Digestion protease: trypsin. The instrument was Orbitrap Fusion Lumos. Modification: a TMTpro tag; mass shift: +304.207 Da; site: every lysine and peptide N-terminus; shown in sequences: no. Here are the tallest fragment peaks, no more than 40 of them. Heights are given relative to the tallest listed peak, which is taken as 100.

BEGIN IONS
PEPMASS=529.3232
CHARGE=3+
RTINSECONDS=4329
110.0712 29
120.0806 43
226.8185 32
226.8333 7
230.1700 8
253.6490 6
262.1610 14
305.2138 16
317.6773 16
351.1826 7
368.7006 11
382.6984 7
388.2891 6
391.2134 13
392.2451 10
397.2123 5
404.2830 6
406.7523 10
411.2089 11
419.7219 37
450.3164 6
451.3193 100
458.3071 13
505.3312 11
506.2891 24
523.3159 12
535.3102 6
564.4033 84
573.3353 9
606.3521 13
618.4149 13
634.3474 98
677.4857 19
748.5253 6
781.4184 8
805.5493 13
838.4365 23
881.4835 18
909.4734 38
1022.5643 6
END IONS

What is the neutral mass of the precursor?
The expression (m/z − 1.00728) × 3 evaluates to 1584.948 Da.

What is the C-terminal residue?
K, lysine.

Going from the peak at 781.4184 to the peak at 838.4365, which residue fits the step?
The match is glycine (G): gap 57.0181, residue mass 57.0215.

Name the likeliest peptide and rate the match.
SNQFGALLK
Reliability: high

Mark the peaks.
F immonium at 120.0806, intact tag at 305.2138, b1 at 392.2451, y1 at 451.3193, b2 at 506.2891, p-H2O+++ at 523.3159, y2 at 564.4033, a3 at 606.3521, b3 at 634.3474, y3 at 677.4857, y4 at 748.5253, b4 at 781.4184, y5 at 805.5493, b5 at 838.4365, a6 at 881.4835, b6 at 909.4734, b7 at 1022.5643